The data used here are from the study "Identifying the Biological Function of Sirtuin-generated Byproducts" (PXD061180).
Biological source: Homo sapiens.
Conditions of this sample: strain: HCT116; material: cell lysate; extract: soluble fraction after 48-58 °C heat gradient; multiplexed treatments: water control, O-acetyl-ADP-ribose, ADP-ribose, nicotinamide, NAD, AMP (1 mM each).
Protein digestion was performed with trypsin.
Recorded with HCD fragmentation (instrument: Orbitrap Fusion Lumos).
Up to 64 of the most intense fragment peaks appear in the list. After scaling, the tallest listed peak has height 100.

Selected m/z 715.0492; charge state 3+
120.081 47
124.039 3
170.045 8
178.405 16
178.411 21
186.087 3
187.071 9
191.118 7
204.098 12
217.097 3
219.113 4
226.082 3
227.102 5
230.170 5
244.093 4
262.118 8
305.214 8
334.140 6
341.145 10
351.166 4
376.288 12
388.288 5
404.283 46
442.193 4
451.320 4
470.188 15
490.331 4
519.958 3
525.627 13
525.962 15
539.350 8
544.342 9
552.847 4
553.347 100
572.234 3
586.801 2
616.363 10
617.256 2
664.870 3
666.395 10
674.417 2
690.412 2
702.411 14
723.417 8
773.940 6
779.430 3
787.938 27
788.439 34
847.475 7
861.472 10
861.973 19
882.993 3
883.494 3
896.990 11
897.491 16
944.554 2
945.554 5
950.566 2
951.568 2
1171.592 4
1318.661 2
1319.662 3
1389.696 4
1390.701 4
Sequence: (tmtpro)-VPDGK(tmtpro)PENEFAFNA - 99%
Formula: C85[13C]14H149N19[15N]4O29
Calculated monoisotopic mass: 2142.1243 Da
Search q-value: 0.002
Organism: Homo sapiens
Matched peaks: b5++ 553.35, immonium F 120.08, b1 404.28, b9++ M+1 788.44, b9++ 787.94, b10++ M+1 861.97, b11++ M+1 897.49, int PENE 470.19, int PDGK(tmtpro) 702.41, a1 376.29, y2 204.10, b11++ 896.99, b7++ 666.40, int PEN 341.15, b10++ 861.47, b3 616.36, b5-H2O++ 544.34, y2-NH3 187.07, whole tag 305.21, b8++ 723.42, int FN 262.12, int FA-CO 191.12, y3-NH3 334.14, int PE 227.10, int EN 244.09, y3 351.17, int FA 219.11, int GK(tmtpro) 490.33, y2-H2O 186.09, int EN-H2O 226.08, b9-NH3++ 779.43, int PENEF 617.26